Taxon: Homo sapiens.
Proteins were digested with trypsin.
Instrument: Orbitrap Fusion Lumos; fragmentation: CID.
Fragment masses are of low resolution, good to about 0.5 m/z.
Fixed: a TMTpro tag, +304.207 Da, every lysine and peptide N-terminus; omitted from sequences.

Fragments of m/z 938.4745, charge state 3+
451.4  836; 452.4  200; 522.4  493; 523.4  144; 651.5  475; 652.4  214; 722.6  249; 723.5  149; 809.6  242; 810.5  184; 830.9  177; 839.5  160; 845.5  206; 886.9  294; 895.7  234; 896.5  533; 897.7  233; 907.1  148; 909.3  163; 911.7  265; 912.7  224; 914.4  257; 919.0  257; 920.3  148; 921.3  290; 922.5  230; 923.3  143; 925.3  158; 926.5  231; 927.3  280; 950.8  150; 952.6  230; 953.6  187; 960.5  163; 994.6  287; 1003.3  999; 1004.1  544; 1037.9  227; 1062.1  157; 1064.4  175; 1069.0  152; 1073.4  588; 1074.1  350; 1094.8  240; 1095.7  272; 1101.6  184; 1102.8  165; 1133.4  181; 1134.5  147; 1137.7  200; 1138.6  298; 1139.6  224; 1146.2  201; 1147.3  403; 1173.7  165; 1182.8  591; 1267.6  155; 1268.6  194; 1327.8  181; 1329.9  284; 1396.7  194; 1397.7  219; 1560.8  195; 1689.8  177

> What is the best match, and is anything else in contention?
ELYELWEEYETQSSAEAK
Estimated probability: 0.99

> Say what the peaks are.
y1 451.4, y2 522.4, y3 651.5, y4 722.6, y5 809.6, y6 896.5, b4 839.5, b5 952.6, b6 1138.6, b7 1267.6, b8 1396.7, b11^2 895.7, b13^2 1003.3, b15-H2O^2 1073.4, b16-H2O^2 1137.7, y1+i 452.4, y2+i 523.4, y3+i 652.4, y4+i 723.5, y6+i 897.7, b6+i 1139.6